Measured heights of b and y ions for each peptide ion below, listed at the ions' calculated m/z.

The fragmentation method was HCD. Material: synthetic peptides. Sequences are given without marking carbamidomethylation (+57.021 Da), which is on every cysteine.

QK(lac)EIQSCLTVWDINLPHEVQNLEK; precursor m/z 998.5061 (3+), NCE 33
[147.113,0.197] y1
[276.155,0.177] y2
[329.182,0.120] b2
[389.239,0.207] y3
[503.282,0.453] y4
[631.341,0.576] y5
[730.409,1.000] y6
[1160.562,0.071] b9

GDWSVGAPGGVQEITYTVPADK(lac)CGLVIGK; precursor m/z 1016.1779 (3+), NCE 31
[147.113,0.064] y1
[173.056,0.055] b2
[204.134,0.776] y2
[317.218,0.644] y3
[359.135,0.158] b3
[416.287,0.041] y4
[446.167,0.188] b4
[473.773,0.025] y8(2+)
[545.235,0.203] b5
[566.805,0.034] y10(2+)
[586.392,0.216] y6
[602.257,0.225] b6
[673.294,1.000] b7
[796.921,0.037] y14(2+)
[884.390,0.108] b10
[1111.517,0.064] b12
[1187.620,0.074] y22(2+)
[1240.559,0.036] b13
[1353.643,0.035] b14

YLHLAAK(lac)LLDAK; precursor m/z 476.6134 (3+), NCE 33
[147.113,0.315] y1
[218.150,1.000] y2
[333.177,0.490] y3
[380.234,0.055] y6(2+)
[414.214,0.625] b3
[446.261,0.575] y4
[527.298,0.281] b4
[559.345,0.629] y5
[598.335,0.308] b5
[641.364,0.089] b11(2+)
[669.372,0.498] b6
[759.461,0.093] y6
[830.498,0.040] y7
[869.488,0.138] b7
[901.535,0.061] y8
[982.572,0.057] b8

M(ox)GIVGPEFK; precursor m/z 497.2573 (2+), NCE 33
[147.113,0.293] y1
[205.064,0.357] b2
[294.181,0.480] y2
[318.148,0.656] b3
[338.687,0.029] y6(2+)
[417.217,0.027] b4
[423.224,0.050] y3
[520.277,0.234] y4
[577.298,0.687] y5
[676.366,1.000] y6
[789.451,0.122] y7
[846.472,0.275] y8

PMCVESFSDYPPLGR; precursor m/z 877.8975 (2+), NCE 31
[175.119,1.000] y1
[232.140,0.194] y2
[345.224,0.151] y3
[389.131,0.256] b3
[442.277,0.293] y4
[488.200,0.053] b4
[539.330,0.887] y5
[702.393,0.810] y6
[704.274,0.022] b6
[817.420,0.222] y7
[851.343,0.163] b7
[904.452,0.397] y8
[1138.553,0.253] y10
[1267.595,0.187] y11
[1366.664,0.108] y12
[1526.694,0.021] y13
[1580.676,0.035] b14
[1657.735,0.190] y14

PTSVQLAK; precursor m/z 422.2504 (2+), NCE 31
[147.113,0.359] y1
[199.108,0.361] b2
[218.150,0.196] y2
[279.684,0.005] y5(2+)
[286.140,0.045] b3
[331.234,0.135] y3
[385.208,0.077] b4
[459.293,0.133] y4
[513.267,0.181] b5
[558.361,0.125] y5
[626.351,0.062] b6
[645.393,0.848] y6
[746.441,1.000] y7

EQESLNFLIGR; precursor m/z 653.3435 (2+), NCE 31
[175.119,0.981] y1
[232.140,0.993] y2
[258.108,0.441] b2
[345.224,0.569] y3
[458.309,0.511] y4
[605.377,0.403] y5
[701.310,0.014] b6
[719.420,1.000] y6
[832.504,0.553] y7
[848.378,0.323] b7
[919.536,0.779] y8
[961.463,0.047] b8
[1048.579,0.672] y9

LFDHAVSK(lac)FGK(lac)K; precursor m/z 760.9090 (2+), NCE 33
[147.113,0.734] y1
[347.229,0.443] y2
[376.187,0.130] b3
[404.250,0.605] y3
[513.246,0.268] b4
[551.319,0.522] y4
[573.319,0.614] y9(2+)
[584.283,0.574] b5
[630.833,0.280] y10(2+)
[683.351,0.410] b6
[704.367,0.266] y11(2+)
[751.435,0.178] y5
[838.467,0.852] y6
[937.535,0.820] y7
[970.499,0.281] b8
[1008.572,1.000] y8
[1145.631,0.372] y9
[1174.589,0.175] b10
[1260.658,0.207] y10

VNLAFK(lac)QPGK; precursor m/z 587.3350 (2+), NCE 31
[147.113,0.176] y1
[204.134,0.033] y2
[214.119,1.000] b2
[301.187,0.625] y3
[327.203,0.222] b3
[398.240,0.051] b4
[424.237,0.059] y7(2+)
[429.246,0.161] y4
[480.779,0.022] y8(2+)
[545.308,0.042] b5
[629.362,0.236] y5
[776.430,0.908] y6
[847.467,0.393] y7
[960.551,0.188] y8
[970.536,0.029] b8
[1027.557,0.009] b9
[1074.594,0.015] y9

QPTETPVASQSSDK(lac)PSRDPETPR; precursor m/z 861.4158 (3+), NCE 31
[175.119,0.515] y1
[226.119,0.030] b2
[272.172,0.086] y2
[373.219,0.073] y3
[456.209,0.053] b4
[527.767,0.014] y9(2+)
[557.257,0.045] b5
[599.315,0.831] y5
[627.826,0.399] y10(2+)
[714.342,0.006] y6
[728.855,0.015] y12(2+)
[772.371,0.054] y13(2+)
[813.386,0.009] b15(2+)
[836.400,0.035] y14(2+)
[879.916,0.162] y15(2+)
[915.435,0.188] y16(2+)
[934.953,0.029] b17(2+)
[957.475,0.017] y8
[964.969,0.189] y17(2+)
[992.466,0.035] b18(2+)
[1013.495,1.000] y18(2+)
[1039.505,0.012] b10
[1064.019,0.112] y19(2+)
[1128.541,0.024] y20(2+)
[1179.064,0.062] y21(2+)
[1227.591,0.057] y22(2+)
[1254.644,0.040] y10
[1758.825,0.017] y15